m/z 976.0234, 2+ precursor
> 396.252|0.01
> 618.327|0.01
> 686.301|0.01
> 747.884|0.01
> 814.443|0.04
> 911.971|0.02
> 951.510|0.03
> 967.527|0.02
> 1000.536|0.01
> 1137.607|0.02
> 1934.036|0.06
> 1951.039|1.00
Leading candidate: KPVAFTNEIHPVC[Carbamidomethyl]LPTK
Estimated confidence: probable
Modifications: carbamidomethylation on C13; Precursor mass error: -3.8 ppm; Matched intensity: 92%; Neutral mass: 1950.032 Da; Stretches of unproven order: P2-I9, P11-V12, C13-K17
Marked peaks: 1951.039: prec, 814.443: y7, 951.510: y8, 967.527: prec-NH3^2+, 911.971: y16^2+, 1137.607: b10, 1000.536: b9, 618.327: y5

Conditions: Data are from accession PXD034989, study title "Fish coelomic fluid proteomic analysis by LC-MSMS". Digestion protease: trypsin. Instrument used: timsTOF Pro.